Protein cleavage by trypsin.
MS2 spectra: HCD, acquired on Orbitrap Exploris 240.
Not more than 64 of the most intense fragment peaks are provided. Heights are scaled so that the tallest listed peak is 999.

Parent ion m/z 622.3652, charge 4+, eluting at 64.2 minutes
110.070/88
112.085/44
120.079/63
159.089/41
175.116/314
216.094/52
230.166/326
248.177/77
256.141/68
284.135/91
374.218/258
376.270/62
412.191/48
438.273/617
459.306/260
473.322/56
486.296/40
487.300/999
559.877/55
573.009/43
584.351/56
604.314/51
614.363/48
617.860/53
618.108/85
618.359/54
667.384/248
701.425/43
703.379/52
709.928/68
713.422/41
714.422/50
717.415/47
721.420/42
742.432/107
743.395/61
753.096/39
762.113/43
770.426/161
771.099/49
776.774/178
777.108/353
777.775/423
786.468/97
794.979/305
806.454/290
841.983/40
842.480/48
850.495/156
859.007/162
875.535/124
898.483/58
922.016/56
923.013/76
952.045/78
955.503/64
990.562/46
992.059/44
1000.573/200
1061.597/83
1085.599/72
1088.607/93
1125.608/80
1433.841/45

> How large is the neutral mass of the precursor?
It is 2485.432 Da, since (m/z − 1.00728) × 4 gives that value.

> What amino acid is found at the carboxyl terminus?
Arginine (R).

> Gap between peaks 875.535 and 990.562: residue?
The interval measures 115.027 and matches aspartate (D), residue mass 115.027.

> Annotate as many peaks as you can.
* 487.300 = b3
* 438.273 = y5++
* 230.166 = whole tag
* 175.116 = y1
* 794.979 = y10++
* 806.454 = b11++
* 459.306 = a3
* 374.218 = b2
* 667.384 = y13+++
* 1000.573 = y13++
* 859.007 = y11++
* 770.426 = b5
* 850.495 = y11-NH3++
* 875.535 = y5
* 742.432 = a5
* 786.468 = y10-NH3++
* 284.135 = int. PW
* 618.108 = precursor-NH3++++
* 1061.597 = y7
* 952.045 = y12++
* 256.141 = int. PW-CO
* 709.928 = y8++
* 955.503 = b7
* 898.483 = b6
* 584.351 = b4
* 618.359 = precursor-NH3++++ 13C
* 617.860 = precursor-H2O++++
* 412.191 = int. PWQ
* 990.562 = y6
* 992.059 = y13-NH3++
* 112.085 = imm. R-NH3
* 573.009 = y11+++
* 701.425 = int. TLK(tmt)E
* 159.089 = imm. W
* 713.422 = b9++

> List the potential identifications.
- (tmt)-GSLPWQGLK(tmt)ADTLK(tmt)ER (0.99)

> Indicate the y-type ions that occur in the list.
y1, y5, y6, y7, y8, y10, y11, y12 and y13.

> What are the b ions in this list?
b2, b3, b4, b5, b6, b7, b9 and b11.